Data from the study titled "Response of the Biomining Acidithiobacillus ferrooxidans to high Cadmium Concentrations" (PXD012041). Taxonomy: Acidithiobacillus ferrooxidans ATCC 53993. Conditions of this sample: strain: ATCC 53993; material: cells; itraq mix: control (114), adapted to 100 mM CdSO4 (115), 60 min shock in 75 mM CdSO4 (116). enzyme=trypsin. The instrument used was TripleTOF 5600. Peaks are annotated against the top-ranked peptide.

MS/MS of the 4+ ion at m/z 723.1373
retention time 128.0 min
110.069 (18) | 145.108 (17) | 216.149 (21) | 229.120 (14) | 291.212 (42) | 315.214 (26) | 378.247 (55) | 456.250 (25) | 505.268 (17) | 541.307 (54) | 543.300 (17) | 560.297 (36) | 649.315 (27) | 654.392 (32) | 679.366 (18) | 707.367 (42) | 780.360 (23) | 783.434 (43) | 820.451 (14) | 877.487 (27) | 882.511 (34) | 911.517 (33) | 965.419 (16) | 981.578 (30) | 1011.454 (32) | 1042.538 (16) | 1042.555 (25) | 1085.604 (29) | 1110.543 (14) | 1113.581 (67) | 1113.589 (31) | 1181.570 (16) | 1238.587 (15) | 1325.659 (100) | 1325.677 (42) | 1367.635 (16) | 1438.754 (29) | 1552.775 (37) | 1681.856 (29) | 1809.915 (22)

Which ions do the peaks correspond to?
ion	m/z
y(1)	291.21
y(2)	378.25
y(3)	541.31
y(4)	654.39
y(5)	783.43
y(6)	882.51
y(7)	981.58
b(1)	216.15
b(2)	315.21
b(7)	911.52
b(7)++	456.25
b(8)	1042.56
b(9)	1113.58
b(11)	1325.66
b(12)	1438.75
b(13)	1552.78
b(14)	1681.86
b(15)	1809.92
y(19)-NH3++	1181.57
int. VELY	505.27
cleaved tag	145.11

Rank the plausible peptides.
[+144.1021]-AVPVREDMAPDLNEQVVVELYSK[+144.1021] (0.99)

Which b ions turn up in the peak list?
b1, b2, b7, b8, b9, b11, b12, b13, b14 and b15.

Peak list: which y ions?
y1, y2, y3, y4, y5, y6 and y7.

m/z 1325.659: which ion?
The signal at m/z 1325.659 is annotated b(11): the first 11 residues (AVPVREDMAPD), charge 1+.